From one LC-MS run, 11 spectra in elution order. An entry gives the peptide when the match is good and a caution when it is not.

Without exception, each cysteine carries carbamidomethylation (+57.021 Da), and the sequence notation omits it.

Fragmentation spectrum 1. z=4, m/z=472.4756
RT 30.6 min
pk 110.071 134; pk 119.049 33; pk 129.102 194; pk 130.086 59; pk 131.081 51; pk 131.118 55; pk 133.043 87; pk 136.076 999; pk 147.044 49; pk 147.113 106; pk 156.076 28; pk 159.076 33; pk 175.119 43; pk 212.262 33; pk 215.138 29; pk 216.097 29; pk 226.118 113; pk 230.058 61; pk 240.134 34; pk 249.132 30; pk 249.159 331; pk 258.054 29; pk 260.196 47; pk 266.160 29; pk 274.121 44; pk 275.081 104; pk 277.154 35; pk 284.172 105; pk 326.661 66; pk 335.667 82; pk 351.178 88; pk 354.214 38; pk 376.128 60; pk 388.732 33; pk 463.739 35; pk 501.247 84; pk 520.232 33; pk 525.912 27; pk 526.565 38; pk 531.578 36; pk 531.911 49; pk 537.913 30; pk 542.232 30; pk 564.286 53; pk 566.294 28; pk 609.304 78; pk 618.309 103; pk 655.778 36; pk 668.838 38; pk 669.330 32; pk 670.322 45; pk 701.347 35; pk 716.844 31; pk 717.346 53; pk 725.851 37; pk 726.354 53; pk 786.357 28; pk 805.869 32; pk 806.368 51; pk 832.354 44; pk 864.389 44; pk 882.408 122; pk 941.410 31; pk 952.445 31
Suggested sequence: unknown

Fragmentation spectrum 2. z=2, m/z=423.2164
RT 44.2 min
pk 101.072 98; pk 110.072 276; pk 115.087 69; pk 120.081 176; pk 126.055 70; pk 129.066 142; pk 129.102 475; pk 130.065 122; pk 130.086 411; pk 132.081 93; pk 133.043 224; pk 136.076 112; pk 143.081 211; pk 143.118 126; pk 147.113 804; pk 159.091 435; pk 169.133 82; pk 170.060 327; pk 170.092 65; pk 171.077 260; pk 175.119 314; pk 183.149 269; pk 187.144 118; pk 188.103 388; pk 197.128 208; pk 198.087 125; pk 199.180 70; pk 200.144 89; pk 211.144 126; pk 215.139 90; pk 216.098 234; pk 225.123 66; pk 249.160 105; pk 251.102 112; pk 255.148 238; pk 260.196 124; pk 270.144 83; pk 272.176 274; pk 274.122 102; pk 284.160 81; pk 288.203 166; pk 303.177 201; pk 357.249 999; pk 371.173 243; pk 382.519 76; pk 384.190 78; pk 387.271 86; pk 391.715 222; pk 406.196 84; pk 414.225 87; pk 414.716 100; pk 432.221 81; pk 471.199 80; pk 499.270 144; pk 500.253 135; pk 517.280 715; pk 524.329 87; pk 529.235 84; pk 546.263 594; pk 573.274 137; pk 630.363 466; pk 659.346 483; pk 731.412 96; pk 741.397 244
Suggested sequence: WIADGQR
Reliability: moderate, 65%
Other contenders: anything else (very low, 35%)
Assignments:
175.12: y1
303.18: y2
546.26: y5
659.35: y6
529.24: y5-NH3
272.18: a2
101.07: immonium Q
159.09: immonium W
Another precursor seems to contribute: NTLCPIK (2+), giving y1 147.11, b2 216.10, y2 260.20, y3 357.25, y4 517.28, y5 630.36, y6 731.41

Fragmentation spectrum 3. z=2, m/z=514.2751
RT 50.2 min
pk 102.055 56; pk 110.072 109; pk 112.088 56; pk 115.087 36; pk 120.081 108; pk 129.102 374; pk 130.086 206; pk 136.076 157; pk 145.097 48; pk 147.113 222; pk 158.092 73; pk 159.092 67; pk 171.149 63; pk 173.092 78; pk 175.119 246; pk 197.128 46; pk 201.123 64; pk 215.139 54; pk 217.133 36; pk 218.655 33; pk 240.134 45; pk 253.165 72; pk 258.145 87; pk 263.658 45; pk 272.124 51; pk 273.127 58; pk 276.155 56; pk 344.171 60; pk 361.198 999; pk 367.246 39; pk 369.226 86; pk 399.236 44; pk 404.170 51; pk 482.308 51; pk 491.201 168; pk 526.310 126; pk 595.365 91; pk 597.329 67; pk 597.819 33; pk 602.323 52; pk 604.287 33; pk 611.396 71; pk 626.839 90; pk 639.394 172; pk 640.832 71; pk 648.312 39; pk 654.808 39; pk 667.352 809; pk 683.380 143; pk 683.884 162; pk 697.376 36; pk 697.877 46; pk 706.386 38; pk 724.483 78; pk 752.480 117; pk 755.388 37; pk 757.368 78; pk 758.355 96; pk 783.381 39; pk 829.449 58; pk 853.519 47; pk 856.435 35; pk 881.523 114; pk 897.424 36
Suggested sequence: LRGGPADWR
Reliability: low, 55%
Other contenders: anything else (low, 45%)
Assignments:
175.12: y1
361.20: y2
758.36: y7
667.35: b7
158.09: y1-NH3
344.17: y2-NH3
897.42: y8-NH3
253.17: b2-NH3
112.09: immonium R-NH3
159.09: immonium W
Another precursor seems to contribute: TAVCDIPPR (2+), giving b2 173.09, y3 369.23, y4 482.31, y6 757.37, y7 856.44

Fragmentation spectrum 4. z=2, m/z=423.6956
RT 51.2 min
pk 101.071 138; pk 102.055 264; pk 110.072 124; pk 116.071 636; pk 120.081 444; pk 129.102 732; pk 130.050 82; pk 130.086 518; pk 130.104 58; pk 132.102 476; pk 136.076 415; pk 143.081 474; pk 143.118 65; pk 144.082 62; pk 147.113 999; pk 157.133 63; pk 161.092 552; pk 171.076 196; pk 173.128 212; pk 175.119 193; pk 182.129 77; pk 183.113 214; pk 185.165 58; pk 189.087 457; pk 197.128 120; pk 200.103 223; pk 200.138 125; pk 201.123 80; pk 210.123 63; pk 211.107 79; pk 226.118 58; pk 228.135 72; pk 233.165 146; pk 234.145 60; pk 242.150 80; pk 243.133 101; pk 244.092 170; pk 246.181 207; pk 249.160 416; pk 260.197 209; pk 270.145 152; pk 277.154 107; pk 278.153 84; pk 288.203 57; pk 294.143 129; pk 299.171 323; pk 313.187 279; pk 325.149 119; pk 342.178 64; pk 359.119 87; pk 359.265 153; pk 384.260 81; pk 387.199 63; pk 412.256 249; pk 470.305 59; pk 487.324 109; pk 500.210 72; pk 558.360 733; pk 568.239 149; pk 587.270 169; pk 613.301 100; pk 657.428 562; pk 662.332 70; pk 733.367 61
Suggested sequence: unknown

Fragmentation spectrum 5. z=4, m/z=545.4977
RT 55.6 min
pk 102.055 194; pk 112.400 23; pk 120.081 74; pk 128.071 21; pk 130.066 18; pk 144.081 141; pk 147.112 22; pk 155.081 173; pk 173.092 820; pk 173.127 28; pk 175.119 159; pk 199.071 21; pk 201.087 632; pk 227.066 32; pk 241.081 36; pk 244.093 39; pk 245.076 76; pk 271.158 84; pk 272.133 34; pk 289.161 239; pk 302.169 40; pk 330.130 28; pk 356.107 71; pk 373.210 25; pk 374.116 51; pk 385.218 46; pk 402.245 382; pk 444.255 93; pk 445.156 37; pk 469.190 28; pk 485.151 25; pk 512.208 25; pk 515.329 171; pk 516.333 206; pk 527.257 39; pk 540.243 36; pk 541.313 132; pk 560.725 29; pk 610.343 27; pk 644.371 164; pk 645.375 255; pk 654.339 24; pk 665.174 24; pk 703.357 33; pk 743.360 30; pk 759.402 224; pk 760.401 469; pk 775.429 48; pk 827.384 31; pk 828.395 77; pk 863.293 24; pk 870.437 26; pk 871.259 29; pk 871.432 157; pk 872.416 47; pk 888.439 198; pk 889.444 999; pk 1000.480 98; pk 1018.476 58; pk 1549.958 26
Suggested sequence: no peptide assigned

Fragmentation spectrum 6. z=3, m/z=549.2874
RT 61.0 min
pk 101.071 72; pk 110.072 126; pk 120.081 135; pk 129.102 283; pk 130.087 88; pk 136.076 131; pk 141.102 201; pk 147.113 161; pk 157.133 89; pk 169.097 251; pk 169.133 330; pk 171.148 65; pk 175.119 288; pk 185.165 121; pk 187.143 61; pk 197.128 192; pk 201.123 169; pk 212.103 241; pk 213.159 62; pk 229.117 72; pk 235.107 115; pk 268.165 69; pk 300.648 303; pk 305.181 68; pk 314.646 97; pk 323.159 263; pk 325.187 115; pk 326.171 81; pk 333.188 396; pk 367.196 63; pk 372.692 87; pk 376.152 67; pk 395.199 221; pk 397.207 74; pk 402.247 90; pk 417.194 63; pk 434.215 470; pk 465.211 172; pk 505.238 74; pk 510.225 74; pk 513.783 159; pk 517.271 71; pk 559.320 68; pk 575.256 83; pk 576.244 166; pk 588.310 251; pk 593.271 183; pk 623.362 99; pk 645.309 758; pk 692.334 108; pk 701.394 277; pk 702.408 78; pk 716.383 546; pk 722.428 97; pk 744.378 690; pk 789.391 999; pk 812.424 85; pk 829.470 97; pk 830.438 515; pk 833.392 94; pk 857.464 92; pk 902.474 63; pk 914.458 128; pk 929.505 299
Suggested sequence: not identified

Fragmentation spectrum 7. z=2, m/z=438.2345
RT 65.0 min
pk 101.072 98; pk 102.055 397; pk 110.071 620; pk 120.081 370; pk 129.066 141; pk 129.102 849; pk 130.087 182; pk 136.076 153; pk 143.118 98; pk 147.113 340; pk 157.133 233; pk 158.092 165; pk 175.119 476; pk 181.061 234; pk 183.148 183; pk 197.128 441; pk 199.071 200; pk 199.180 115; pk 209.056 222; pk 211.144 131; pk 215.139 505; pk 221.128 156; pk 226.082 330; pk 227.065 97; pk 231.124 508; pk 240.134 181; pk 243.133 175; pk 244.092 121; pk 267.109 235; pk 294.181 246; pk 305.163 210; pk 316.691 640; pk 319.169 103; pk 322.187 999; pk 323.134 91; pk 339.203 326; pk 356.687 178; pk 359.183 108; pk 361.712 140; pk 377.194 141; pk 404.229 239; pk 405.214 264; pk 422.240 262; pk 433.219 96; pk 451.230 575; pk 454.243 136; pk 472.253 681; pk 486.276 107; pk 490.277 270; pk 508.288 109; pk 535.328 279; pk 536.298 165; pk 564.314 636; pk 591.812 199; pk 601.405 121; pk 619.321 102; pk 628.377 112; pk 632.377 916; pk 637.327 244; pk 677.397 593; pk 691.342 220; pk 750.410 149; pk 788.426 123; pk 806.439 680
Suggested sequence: ENPLQFK
Reliability: high, 90%
Assignments:
147.11: y1
294.18: y2
422.24: y3
535.33: y4
632.38: y5
316.69: y5 2+
244.09: b2
129.10: y1-H2O
130.09: y1-NH3
404.23: y3-H2O
405.21: y3-NH3
226.08: b2-H2O
227.07: b2-NH3
323.13: b3-H2O
102.06: a1
339.20: internal PLQ
101.07: immonium Q
120.08: immonium F

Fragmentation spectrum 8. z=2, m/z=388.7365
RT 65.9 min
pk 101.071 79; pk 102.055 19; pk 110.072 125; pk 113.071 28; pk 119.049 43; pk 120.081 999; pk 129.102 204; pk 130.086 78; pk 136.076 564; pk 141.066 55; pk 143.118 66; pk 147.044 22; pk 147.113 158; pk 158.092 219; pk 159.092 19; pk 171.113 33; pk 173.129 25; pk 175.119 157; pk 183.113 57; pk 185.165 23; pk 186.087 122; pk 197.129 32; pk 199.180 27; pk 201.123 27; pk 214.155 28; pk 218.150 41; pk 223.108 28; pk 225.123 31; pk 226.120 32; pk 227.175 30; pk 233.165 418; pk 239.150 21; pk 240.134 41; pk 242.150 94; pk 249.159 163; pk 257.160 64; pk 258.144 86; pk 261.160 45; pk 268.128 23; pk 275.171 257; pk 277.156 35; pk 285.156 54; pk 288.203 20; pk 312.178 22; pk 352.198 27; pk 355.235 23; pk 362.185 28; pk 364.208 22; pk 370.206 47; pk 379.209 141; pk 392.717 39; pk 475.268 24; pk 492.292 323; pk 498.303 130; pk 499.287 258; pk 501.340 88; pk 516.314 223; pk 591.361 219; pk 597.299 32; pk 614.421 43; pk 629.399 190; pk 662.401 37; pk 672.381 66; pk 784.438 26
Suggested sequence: FLQLGAK
Reliability: high, 85%
Other contenders: anything else (very low, 15%)
Assignments:
147.11: y1
218.15: y2
275.17: y3
516.31: y5
629.40: y6
261.16: b2
129.10: y1-H2O
130.09: y1-NH3
201.12: y2-NH3
257.16: y3-H2O
258.14: y3-NH3
499.29: y5-NH3
233.17: a2
143.12: internal LG-CO
171.11: internal LG
214.16: internal LQ-CO
242.15: internal LQ
355.24: internal LQL
370.21: internal QLGA
101.07: immonium Q
120.08: immonium F
Another precursor seems to contribute: NAVLGFR (2+), giving y1 175.12, b2 186.09, b3 285.16, y3 379.21, y4 492.29, y5 591.36, y6 662.40

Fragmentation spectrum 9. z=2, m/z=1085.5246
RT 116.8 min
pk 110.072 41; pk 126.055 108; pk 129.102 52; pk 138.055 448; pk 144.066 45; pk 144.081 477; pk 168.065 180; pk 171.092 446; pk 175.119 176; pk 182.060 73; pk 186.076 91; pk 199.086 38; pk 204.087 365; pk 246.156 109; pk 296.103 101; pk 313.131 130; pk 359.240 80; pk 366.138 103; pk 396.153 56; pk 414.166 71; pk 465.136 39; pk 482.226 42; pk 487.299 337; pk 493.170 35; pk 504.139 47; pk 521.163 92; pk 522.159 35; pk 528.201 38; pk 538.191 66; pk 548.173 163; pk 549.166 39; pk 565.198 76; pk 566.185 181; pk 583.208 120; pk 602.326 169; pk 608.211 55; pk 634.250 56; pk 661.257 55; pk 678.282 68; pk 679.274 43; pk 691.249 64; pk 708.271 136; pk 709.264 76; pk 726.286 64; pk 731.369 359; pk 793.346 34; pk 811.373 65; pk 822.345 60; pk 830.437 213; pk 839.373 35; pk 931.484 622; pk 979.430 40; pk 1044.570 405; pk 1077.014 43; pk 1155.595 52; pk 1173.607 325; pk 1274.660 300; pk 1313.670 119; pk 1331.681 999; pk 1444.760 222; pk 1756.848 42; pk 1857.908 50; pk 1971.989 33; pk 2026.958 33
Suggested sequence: no reliable match

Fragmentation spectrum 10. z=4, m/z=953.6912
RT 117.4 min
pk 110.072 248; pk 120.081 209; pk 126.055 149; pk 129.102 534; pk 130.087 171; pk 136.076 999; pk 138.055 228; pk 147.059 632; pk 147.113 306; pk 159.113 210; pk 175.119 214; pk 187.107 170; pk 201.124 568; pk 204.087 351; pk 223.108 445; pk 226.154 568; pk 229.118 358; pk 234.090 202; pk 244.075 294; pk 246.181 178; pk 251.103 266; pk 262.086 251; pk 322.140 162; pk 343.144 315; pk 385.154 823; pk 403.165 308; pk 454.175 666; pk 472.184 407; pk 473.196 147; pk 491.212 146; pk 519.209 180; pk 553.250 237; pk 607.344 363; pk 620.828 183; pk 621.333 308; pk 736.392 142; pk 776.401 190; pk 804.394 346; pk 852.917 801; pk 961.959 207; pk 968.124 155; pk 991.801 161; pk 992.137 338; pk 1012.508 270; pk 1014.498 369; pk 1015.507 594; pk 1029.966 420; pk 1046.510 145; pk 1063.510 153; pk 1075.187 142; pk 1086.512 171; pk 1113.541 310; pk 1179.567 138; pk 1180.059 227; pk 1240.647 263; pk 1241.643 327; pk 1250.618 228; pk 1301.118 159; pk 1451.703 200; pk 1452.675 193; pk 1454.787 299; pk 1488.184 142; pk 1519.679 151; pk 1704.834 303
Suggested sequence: no confident match

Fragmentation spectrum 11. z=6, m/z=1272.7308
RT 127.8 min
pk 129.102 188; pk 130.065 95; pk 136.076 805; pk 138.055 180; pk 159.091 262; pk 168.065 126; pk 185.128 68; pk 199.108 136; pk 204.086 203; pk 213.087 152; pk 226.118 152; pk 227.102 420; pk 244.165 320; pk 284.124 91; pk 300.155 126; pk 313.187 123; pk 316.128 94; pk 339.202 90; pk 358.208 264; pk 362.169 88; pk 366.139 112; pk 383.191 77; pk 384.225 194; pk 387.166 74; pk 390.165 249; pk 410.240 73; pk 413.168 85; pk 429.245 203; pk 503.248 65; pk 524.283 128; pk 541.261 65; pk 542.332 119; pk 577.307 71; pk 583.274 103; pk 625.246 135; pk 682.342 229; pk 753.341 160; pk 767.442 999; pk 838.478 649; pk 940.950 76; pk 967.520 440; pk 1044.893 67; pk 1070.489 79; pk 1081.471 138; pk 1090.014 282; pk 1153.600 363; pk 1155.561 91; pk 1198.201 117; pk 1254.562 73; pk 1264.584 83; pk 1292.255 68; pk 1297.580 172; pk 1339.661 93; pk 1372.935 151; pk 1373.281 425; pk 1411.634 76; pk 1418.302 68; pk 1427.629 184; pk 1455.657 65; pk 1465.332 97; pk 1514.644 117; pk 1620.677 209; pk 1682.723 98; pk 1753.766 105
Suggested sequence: unassigned

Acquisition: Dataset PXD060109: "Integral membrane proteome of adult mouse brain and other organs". The sample was sourced from Mus musculus. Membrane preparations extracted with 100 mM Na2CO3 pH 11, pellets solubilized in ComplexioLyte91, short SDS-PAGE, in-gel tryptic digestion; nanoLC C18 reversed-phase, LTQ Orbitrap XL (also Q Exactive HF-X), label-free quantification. Sample details: genotype: wild type; material: kidney; extract: integral membrane fraction (carbonate-extracted); time: adult. Digestion protease: trypsin.